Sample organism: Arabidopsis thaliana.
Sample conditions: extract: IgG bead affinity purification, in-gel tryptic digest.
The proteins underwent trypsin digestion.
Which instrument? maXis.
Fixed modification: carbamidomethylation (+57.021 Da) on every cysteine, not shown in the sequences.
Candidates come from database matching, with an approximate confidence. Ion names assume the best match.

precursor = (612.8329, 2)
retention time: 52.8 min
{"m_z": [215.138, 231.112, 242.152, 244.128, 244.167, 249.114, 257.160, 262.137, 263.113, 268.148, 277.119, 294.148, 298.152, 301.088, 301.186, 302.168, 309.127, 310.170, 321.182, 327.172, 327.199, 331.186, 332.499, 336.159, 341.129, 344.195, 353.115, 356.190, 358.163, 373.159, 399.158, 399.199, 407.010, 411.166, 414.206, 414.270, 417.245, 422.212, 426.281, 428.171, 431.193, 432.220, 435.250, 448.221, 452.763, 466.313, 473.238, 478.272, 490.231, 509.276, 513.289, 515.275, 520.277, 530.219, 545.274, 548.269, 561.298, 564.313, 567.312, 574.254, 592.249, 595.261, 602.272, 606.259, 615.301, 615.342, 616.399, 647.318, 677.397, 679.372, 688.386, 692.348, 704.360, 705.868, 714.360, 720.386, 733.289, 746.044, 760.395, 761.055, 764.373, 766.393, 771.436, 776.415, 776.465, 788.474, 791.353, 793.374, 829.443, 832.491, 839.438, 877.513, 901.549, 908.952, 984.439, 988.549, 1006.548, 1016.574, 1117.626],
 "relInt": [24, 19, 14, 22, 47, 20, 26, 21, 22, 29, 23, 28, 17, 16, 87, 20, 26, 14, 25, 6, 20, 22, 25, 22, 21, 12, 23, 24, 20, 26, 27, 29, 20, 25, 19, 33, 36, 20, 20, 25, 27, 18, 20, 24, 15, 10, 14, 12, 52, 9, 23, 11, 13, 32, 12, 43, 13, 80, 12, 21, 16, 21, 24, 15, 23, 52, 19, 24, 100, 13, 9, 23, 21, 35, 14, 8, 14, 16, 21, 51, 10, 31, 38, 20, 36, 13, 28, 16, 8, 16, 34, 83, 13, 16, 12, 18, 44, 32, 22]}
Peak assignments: y3 +LER at 417.245; y4 +F at 564.313; y5 +I at 677.397; y6 +V at 776.465; y7 +T at 877.513; y8 +E at 1006.548; b5 at 548.269; y8-H2O at 988.549; b4-H2O at 431.193; a5 at 520.277
ID: AFETVIFLER, very strong, 99%
Formula: C58H89N13O16; Calculated monoisotopic mass: 1223.6550 Da; Bonds covered: 6 of 9; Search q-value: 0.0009; Neutral mass: 1223.651 Da; Order not shown by the fragments: A1-F2, L8-R10